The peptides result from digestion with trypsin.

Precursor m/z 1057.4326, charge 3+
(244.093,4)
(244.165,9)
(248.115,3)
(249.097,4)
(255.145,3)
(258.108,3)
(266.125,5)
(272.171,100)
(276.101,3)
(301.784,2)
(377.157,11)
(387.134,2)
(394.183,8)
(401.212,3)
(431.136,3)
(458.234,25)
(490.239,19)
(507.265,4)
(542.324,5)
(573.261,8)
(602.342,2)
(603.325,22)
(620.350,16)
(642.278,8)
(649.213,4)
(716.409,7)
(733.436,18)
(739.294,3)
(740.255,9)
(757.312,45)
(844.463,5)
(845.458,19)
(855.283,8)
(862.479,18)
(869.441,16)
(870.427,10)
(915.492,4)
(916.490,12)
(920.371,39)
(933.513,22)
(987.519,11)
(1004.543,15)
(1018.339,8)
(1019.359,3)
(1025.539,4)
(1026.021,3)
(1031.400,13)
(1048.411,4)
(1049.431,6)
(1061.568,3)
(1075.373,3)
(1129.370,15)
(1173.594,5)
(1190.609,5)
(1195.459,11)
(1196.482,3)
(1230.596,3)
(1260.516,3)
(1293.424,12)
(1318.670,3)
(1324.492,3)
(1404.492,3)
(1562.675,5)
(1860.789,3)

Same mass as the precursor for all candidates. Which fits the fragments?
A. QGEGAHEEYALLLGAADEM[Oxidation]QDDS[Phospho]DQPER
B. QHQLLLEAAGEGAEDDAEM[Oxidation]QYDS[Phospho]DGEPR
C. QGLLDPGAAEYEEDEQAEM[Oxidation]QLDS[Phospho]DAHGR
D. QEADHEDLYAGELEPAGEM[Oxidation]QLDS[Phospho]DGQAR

QHQLLLEAAGEGAEDDAEM[Oxidation]QYDS[Phospho]DGEPR, choice B.

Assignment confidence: near certain, 99%
Peak labels:
244.093,internal GEG
248.115,b2-18
249.097,b2-17
255.145,y2-17
258.108,internal AGE
266.125,b2
272.171,y2
276.101,internal M[Oxidation]Q
377.157,b3-17
394.183,b3
401.212,y3
431.136,internal AEDD
458.234,y4
490.239,b4-17
507.265,b4
573.261,y5
602.342,b5-18
603.325,b5-17
620.350,b5
642.278,y6-98
716.409,b6-17
733.436,b6
740.255,y6
757.312,y7-98
844.463,b7-18
845.458,b7-17
855.283,y7
862.479,b7
915.492,b8-18
916.490,b8-17
920.371,y8-98
933.513,b8
987.519,b9-17
1004.543,b9
1018.339,y8
1061.568,b10
1075.373,y19-17^2
1129.370,y9-17
1173.594,b11-17
1190.609,b11
1195.459,y10-98
1230.596,b12-17
1293.424,y10
1318.670,b13
1324.492,y11-98
1404.492,y11-18
1860.789,b18-17